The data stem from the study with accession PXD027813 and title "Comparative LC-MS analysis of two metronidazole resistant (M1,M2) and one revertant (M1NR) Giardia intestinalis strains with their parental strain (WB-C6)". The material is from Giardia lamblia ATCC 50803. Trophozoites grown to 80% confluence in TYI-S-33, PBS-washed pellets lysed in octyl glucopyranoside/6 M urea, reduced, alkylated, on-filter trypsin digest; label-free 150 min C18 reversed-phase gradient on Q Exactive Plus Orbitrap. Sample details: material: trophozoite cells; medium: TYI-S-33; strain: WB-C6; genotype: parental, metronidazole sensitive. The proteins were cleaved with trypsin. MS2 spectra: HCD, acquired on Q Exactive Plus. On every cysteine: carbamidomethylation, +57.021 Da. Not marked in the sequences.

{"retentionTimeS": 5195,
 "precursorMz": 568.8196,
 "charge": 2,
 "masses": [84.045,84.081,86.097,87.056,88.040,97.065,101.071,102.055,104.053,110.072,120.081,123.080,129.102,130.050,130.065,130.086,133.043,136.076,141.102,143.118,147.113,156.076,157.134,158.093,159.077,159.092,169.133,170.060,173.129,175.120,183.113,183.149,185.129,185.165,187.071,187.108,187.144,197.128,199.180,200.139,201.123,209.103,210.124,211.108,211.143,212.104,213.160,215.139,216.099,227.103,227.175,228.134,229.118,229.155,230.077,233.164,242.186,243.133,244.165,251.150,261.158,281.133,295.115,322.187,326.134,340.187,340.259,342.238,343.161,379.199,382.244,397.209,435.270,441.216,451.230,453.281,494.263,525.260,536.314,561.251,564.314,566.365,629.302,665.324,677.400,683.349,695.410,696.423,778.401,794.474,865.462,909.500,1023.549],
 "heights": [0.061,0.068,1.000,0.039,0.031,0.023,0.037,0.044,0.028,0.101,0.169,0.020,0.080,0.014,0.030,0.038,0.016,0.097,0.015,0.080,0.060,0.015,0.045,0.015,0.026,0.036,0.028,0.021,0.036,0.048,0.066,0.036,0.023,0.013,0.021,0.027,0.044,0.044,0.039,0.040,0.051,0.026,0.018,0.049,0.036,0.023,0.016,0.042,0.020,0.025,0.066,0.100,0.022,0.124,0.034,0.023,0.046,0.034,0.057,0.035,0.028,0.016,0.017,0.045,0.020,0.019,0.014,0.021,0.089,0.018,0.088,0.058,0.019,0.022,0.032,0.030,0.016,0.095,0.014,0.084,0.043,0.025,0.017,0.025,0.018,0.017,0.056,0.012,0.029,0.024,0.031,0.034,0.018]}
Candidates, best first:
#1 LNDVELAHLL, 0.99
Bonds covered: 7 of 9; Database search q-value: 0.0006; Termini: one end was not made by the enzyme; Order not fixed by the main ion series: H8-L10
Identified fragments: 86.097 immonium L/I; 110.072 immonium H; 228.134 b2; 343.161 b3; 382.244 y3; 227.175 y2-H2O; 84.045 immonium E-H2O; 695.410 y6; 211.108 b2-NH3; 322.187 internal LAH; 102.055 immonium E; 200.139 a2; 87.056 immonium N; 909.500 y8; 451.230 internal ELAH; 88.040 immonium D; 453.281 y4; 566.365 y5; 794.474 y7; 326.134 b3-NH3; 435.270 y4-H2O; 677.400 y6-H2O; 1023.549 y9; 210.124 b2-H2O; 494.263 b9-H2O++